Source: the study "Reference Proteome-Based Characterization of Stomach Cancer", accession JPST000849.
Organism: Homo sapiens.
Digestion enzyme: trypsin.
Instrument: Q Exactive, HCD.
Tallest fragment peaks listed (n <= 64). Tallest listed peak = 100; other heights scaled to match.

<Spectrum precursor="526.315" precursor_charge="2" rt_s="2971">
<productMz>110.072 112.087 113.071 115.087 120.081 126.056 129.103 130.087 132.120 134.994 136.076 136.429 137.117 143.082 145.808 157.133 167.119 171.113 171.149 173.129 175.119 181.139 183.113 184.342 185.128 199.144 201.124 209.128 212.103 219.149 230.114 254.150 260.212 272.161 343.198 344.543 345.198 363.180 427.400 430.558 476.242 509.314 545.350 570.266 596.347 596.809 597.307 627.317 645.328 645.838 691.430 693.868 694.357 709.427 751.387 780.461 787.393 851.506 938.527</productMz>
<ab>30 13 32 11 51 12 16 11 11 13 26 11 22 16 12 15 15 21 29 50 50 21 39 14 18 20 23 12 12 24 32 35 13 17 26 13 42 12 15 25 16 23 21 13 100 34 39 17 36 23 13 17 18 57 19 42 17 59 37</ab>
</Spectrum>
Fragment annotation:
mz,ion
181.139,y(1)
509.314,y(4)
596.347,y(5)
709.427,y(6)
780.461,y(7)
851.506,y(8)
201.124,b(2)
272.161,b(3)
343.198,b(4)
183.113,b(2)-H2O
254.150,b(3)-H2O
173.129,a(2)
212.103,int(SAA-H2O)
230.114,int(SAA)
Peptide: LSAALSSLQR[+6.0201]
Est. probability: 99%
Not ruled out: none found
Mods: a heavy SILAC label on R10
Chemical formula: C38[13C]6H80N14O15
Monoisotopic mass: 1050.6129 Da
Bond coverage: 6 of 9
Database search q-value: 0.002
Protein's organism: Homo sapiens
Residues whose order the peaks leave open: L1-S2, S7-Q9